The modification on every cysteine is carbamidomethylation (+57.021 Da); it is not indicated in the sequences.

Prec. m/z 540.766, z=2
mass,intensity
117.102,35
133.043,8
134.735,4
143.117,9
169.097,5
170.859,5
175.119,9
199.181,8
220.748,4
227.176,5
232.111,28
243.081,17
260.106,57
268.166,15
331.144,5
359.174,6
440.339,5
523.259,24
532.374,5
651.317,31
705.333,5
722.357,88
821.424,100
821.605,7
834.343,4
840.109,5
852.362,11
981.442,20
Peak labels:
- 175.119: y1
- 523.259: y4
- 651.317: y5
- 722.357: y6
- 821.424: y7
- 981.442: y8
- 260.106: b2
- 359.174: b3
- 705.333: y6-NH3
- 232.111: a2
- 331.144: int. CVA
- 133.043: C(cam) immonium
Sequences that fit:
  VCVAQGYQR, very high, 99%
Modified residues: only the fixed ones | Monoisotopic mass: 1079.5182 Da | From protein: Testican-2 (Spock2, Q9ER58) | Protein positions: 100-108 | Species: Mus musculus | Measured neutral mass: 1079.517 Da | Order not fixed by the main ion series: G6-Q8

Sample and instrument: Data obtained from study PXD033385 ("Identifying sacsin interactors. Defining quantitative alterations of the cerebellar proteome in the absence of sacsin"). The study covers Homo sapiens and Mus musculus. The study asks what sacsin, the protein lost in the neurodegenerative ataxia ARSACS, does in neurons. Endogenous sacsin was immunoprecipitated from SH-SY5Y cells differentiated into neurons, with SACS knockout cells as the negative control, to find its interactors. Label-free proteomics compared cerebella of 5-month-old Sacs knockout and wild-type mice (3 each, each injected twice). Sample conditions: strain: C57BL/6; material: cerebellum; genotype: Sacs knockout; extract: whole tissue lysate (8 M urea); method: Orbitrap Exploris 480. Proteolysis: trypsin. The experiment used HCD for fragmentation.